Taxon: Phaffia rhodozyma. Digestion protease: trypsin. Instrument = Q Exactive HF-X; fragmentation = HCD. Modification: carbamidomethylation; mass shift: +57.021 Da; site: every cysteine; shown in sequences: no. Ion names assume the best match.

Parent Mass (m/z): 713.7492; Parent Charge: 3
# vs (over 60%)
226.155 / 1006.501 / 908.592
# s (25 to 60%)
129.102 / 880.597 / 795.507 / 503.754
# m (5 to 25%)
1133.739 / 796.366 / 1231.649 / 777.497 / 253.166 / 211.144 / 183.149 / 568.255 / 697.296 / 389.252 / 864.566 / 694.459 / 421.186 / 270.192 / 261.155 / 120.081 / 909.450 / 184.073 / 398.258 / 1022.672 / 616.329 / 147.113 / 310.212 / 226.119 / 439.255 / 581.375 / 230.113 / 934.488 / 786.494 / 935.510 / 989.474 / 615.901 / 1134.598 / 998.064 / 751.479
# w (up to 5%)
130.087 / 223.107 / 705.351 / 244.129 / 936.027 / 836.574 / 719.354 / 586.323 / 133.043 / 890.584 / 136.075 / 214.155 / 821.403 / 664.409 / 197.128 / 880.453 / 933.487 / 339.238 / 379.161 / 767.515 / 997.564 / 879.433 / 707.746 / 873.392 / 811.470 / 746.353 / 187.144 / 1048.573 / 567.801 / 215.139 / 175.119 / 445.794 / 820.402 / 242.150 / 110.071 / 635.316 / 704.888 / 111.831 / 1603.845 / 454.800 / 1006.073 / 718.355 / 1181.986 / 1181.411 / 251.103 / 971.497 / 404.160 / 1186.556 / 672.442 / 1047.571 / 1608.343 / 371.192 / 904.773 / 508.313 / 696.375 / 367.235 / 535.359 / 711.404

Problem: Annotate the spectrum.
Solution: [(147.113, "y1"), (261.155, "y2"), (421.186, "y3"), (568.255, "y4"), (697.296, "y5"), (796.366, "y6"), (909.450, "y7"), (1006.501, "y8"), (503.754, "y8 2+"), (1134.598, "y9"), (567.801, "y9 2+"), (1231.649, "y10"), (616.329, "y10 2+"), (270.192, "b2"), (581.375, "b5"), (694.459, "b6"), (795.507, "b7"), (398.258, "b7 2+"), (908.592, "b8"), (454.800, "b8 2+"), (1133.739, "b10"), (615.901, "b11 2+"), (672.442, "b12 2+"), (786.494, "b14 2+"), (129.102, "y1-H2O"), (130.087, "y1-NH3"), (244.129, "y2-NH3"), (404.160, "y3-NH3"), (989.474, "y8-NH3"), (253.166, "b2-NH3"), (175.119, "b3-H2O 2+"), (777.497, "b7-H2O"), (389.252, "b7-H2O 2+"), (890.584, "b8-H2O"), (445.794, "b8-H2O 2+"), (767.515, "a7"), (880.597, "a8"), (707.746, "precursor-H2O 3+"), (183.149, "internal-PL-CO"), (187.144, "internal-LT-CO"), (197.128, "internal-LT-H2O"), (211.144, "internal-PL"), (215.139, "internal-LT"), (226.155, "internal-PK"), (310.212, "internal-PLV"), (339.238, "internal-LPK"), (439.255, "internal-PLVE"), (535.359, "internal-PKPLV"), (586.323, "internal-PLVEF"), (746.353, "internal-PLVEFC"), (120.081, "imm. F"), (133.043, "imm. C(cam)")]

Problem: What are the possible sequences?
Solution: LRPLTLTLPKPLVEFCNK - 99%

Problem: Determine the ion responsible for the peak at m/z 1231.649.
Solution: m/z 1231.649 is labelled y10, which refers to the last 10 residues (PKPLVEFCNK), charge 1+.

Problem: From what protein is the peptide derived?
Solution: mannose-1-phosphate guanylyltransferase (A0A0F7SRK3), residues 14 to 31.